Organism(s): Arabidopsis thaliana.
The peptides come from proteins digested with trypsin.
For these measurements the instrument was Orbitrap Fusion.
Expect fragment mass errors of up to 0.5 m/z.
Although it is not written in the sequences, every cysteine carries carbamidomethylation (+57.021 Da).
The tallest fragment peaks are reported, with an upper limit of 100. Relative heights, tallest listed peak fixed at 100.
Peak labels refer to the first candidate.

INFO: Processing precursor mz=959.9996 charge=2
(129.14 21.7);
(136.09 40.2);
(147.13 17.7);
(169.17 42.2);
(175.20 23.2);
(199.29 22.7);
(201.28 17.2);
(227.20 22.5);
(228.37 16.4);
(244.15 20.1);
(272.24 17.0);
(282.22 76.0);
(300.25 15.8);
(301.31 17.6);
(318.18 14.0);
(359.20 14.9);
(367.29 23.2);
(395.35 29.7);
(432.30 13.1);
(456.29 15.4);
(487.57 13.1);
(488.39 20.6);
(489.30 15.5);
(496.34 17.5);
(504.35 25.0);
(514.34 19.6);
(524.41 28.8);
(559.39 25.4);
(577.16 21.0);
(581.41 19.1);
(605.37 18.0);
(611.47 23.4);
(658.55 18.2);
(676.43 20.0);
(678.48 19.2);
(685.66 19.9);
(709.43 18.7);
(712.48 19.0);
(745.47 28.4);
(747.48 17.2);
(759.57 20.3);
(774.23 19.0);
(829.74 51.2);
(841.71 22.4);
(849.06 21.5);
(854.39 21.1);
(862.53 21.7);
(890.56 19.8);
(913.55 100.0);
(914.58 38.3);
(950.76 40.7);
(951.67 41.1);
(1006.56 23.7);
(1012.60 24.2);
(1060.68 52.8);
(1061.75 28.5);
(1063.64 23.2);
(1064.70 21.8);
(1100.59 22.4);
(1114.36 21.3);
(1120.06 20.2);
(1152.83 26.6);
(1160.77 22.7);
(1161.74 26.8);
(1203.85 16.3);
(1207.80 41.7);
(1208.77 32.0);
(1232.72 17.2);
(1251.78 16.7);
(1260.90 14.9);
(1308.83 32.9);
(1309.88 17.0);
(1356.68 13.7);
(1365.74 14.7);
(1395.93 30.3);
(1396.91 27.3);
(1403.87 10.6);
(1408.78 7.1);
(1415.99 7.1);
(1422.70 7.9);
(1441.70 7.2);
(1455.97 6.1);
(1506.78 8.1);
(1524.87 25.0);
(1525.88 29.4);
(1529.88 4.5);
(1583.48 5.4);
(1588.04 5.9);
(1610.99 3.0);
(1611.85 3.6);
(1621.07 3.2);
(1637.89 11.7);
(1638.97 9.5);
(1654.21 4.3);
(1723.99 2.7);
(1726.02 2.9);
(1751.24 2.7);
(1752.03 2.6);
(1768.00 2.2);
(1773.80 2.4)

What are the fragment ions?
147.13 y1 +K, 318.18 y3 +NG, 504.35 y5 +GE, 745.47 y7 +LQ, 913.55 y9 +PA, 1060.68 y10 +F, 1207.80 y11 +F, 1308.83 y12 +T, 1395.93 y13 +S, 1524.87 y14 +E, 1637.89 y15 +I, 169.17 b2 +PA, 282.22 b3 +L, 395.35 b4 +I, 524.41 b5 +E, 611.47 b6 +S, 712.48 b7 +T, 1006.56 b9 +FF, 1415.99 b13, 129.14 y1-H2O, 300.25 y3-H2O, 301.31 y3-NH3, 1506.78 y14-H2O, 1455.97 b14-NH3, 367.29 a4, 496.34 a5, 950.76 parent-H2O++, 914.58 y9 iso1, 1061.75 y10 iso1, 1208.77 y11 iso1, 1309.88 y12 iso1, 1396.91 y13 iso1, 1525.88 y14 iso1, 1638.97 y15 iso1

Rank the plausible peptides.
{"PALIESTFFPALQGENGK": "almost certain"}

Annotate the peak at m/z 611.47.
At m/z 611.47 the ion is b6, which denotes the first 6 residues (PALIES), charge 1+.

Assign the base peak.
Peak m/z 913.55 -> y9: the last 9 residues (PALQGENGK), charge 1+.